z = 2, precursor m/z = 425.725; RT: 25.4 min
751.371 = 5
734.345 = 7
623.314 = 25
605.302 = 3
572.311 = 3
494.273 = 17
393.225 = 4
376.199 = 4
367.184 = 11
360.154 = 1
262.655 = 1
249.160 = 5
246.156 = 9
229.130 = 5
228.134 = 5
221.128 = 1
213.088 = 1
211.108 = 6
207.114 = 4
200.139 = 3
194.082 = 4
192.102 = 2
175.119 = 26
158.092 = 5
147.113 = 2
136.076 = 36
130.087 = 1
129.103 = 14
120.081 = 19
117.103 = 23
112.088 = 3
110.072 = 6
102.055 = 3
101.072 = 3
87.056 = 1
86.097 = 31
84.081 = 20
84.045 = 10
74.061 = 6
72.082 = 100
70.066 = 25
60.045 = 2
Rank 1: VQETFAR - 99%
Mods: none
Formula: C37H59N11O12
Cleavages seen: 6 of 6
Ion assignments: 72.082 -> immonium V | 74.061 -> immonium T | 84.045 -> immonium E-H2O | 101.072 -> immonium Q | 102.055 -> immonium E | 112.088 -> immonium R-NH3 | 120.081 -> immonium F | 158.092 -> y1-NH3 | 175.119 -> y1 | 200.139 -> a2 | 211.108 -> b2-NH3 | 228.134 -> b2 | 229.130 -> y2-NH3 | 246.156 -> y2 | 367.184 -> y6-H2O²⁺ | 376.199 -> y3-NH3 | 393.225 -> y3 | 494.273 -> y4 | 623.314 -> y5 | 734.345 -> y6-NH3 | 751.371 -> y6

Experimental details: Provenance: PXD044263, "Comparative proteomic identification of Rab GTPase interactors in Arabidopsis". The biological material was derived from Arabidopsis thaliana. The sample: strain: Col-0; material: roots; treatment: naphthyl acetic acid; dose: 5 µM; time: 3 days after treatment (17 days growth); medium: 0.3x Murashige and Skoog, 1% sucrose, liquid; extract: anti-GFP co-immunoprecipitation of crosslinked microsomes. Digested with trypsin. MS instrument: Q Exactive.